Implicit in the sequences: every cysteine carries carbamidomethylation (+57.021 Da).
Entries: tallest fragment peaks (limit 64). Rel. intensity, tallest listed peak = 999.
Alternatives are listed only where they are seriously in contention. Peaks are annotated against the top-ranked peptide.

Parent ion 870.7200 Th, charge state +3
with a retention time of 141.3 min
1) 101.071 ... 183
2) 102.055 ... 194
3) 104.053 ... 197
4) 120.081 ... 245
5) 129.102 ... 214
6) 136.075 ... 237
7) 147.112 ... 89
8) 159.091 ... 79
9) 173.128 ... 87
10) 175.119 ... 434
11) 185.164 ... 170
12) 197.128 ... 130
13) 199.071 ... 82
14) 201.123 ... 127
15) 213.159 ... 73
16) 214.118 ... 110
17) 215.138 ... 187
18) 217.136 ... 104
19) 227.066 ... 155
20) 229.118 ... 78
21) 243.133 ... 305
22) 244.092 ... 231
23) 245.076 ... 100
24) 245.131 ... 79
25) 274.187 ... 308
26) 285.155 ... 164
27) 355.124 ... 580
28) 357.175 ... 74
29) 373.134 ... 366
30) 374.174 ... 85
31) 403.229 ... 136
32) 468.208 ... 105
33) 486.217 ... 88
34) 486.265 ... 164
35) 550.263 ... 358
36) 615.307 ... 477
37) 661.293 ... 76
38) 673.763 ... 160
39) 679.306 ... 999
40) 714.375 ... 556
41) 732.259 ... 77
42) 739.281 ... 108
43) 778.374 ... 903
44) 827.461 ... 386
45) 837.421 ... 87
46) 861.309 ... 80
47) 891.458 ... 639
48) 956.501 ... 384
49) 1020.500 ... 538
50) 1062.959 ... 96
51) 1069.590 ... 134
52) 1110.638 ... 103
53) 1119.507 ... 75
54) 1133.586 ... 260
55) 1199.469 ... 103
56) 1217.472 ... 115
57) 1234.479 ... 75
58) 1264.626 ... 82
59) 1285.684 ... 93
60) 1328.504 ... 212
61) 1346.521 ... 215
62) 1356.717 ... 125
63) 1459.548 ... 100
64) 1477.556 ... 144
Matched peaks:
m/z 679.306: y5
m/z 778.374: y6
m/z 891.458: y7
m/z 355.124: b3-H2O
m/z 714.375: y6-CH4SO
m/z 1020.500: y8
m/z 615.307: y5-CH4SO
m/z 175.119: y1
m/z 827.461: y7-CH4SO
m/z 956.501: y8-CH4SO
m/z 373.134: b3
m/z 550.263: y4
m/z 274.187: y2
m/z 243.133: internal LE
m/z 1133.586: y9
m/z 244.092: internal DQ
m/z 1346.521: b11
m/z 1328.504: b11-H2O
m/z 104.053: imm M
m/z 102.055: a1
m/z 215.138: internal LE-CO
m/z 101.071: imm Q
m/z 185.164: internal LV-CO
m/z 486.265: y4-CH4SO
m/z 673.763: b11^2
m/z 227.066: b2-H2O
m/z 1477.556: b12
m/z 403.229: y3
m/z 1069.590: y9-CH4SO
m/z 201.123: internal LD-CO
m/z 1217.472: b10
m/z 739.281: b12^2
m/z 468.208: b4-H2O
m/z 217.136: internal ML-CO
m/z 1199.469: b10-H2O
m/z 245.076: b2
m/z 1459.548: b12-H2O
m/z 1062.959: y17^2
m/z 486.217: b4
m/z 374.174: internal EML
m/z 1264.626: y10
m/z 245.131: internal ML
m/z 229.118: internal LD
m/z 661.293: y5-H2O
m/z 1119.507: y18^2
m/z 357.175: internal DQL
m/z 213.159: internal LV
First choice: EDQLDDEDKEEMLELVEM(ox)EVR 99%
Monoisotopic mass: 2609.1360 Da
Error: +0.8 ppm
Matched intensity: 85%
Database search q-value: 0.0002
Measured neutral mass: 2609.138 Da
Order not fixed by the main ion series: E1-D2, D5-E10

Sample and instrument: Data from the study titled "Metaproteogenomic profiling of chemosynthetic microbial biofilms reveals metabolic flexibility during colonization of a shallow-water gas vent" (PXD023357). Sample conditions: organism: microbial mat metagenome (Epsilon- and Gammaproteobacteria); material: filamentous microbial biofilm; setting: shallow-water marine gas vent, about 3 m depth; extract: total protein, Laemmli buffer and urea, in-gel trypsin digest; method: label-free nanoLC-MS/MS, C18, Q Exactive HF, data-dependent acquisition. The protease here was trypsin.